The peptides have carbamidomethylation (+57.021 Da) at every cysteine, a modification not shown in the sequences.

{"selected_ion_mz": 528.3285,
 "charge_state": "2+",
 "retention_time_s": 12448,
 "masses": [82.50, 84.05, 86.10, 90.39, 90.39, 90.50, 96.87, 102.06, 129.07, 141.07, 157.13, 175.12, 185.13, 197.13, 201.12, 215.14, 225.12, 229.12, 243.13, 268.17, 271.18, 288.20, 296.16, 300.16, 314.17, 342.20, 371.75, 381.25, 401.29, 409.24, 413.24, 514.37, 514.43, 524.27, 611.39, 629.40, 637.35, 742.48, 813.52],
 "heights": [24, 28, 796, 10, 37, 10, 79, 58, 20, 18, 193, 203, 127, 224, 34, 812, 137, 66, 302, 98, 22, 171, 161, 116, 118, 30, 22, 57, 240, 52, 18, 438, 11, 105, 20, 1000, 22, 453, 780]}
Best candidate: ELALDLLLR (0.99)
Chemical formula: C48H86N12O14 | Mass error: +3.6 ppm | Share of listed intensity explained: 92% | Bond coverage: 7 of 8 | Precursor neutral mass: 1054.642 Da | Order taken from the database: E1-L2
Annotated peaks: 84.05 (immonium E-H2O), 86.10 (immonium L/I), 102.06 (a(1)+), 157.13 (int LA-CO), 175.12 (y(1)+), 185.13 (int LA), 201.12 (int LD-CO), 215.14 (a(2)+), 225.12 (b(2)-H2O+), 229.12 (int LD), 243.13 (b(2)+), 271.18 (y(2)-NH3+), 288.20 (y(2)+), 296.16 (b(3)-H2O+), 300.16 (int ALD), 314.17 (b(3)+), 342.20 (int LDL), 371.75 (y(6)++), 401.29 (y(3)+), 409.24 (b(4)-H2O+), 413.24 (int LALD), 514.37 (y(4)+), 524.27 (b(5)-H2O+), 611.39 (y(5)-H2O+), 629.40 (y(5)+), 637.35 (b(6)-H2O+), 742.48 (y(6)+), 813.52 (y(7)+)

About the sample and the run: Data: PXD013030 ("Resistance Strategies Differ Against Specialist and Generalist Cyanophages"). Sample conditions: organism: Synechococcus; treatment: cyanophage infection. Peptides were generated by digestion with trypsin. Mass spectrometer Q Exactive, fragmentation HCD.